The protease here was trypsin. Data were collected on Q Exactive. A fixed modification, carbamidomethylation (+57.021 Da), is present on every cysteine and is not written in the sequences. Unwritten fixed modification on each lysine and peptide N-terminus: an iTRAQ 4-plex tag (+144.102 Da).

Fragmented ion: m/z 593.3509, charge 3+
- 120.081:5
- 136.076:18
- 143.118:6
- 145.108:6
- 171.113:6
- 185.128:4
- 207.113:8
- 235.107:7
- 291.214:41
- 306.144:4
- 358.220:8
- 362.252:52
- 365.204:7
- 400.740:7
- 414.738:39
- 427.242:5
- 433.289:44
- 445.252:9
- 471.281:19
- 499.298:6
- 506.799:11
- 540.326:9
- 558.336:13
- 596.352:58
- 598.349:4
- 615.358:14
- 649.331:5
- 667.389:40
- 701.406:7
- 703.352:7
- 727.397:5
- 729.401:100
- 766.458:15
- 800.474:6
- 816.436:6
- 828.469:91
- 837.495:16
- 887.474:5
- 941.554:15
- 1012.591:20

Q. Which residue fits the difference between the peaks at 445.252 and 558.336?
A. Gap 113.084: leucine or isoleucine (L/I), residue mass 113.084.

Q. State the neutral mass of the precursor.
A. 1777.031 Da, i.e. (m/z − 1.00728) × 3.

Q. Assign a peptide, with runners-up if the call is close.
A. NVSLGNVLAVAYAAK, probability 99%

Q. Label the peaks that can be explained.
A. 136.076 -> imm(Y), 143.118 -> int(LG-CO), 145.108 -> tag ion, 171.113 -> int(LG), 185.128 -> int(LA), 207.113 -> int(AY-CO), 235.107 -> int(AY), 291.214 -> y1, 306.144 -> int(AYA), 358.220 -> b2, 362.252 -> y2, 427.242 -> b3-H2O, 433.289 -> y3, 445.252 -> b3, 540.326 -> b4-H2O, 558.336 -> b4, 596.352 -> y4, 615.358 -> b5, 667.389 -> y5, 701.406 -> a6, 729.401 -> b6, 766.458 -> y6, 800.474 -> a7, 828.469 -> b7, 837.495 -> y7, 941.554 -> b8, 1012.591 -> b9

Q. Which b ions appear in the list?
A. b2, b3, b4, b5, b6, b7, b8 and b9.

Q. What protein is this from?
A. Dipeptidyl peptidase 3 (Dpp3, Q99KK7), residues 406 to 420; the same sequence is also encoded elsewhere (other genes: 1).

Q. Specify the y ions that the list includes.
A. y1, y2, y3, y4, y5, y6 and y7.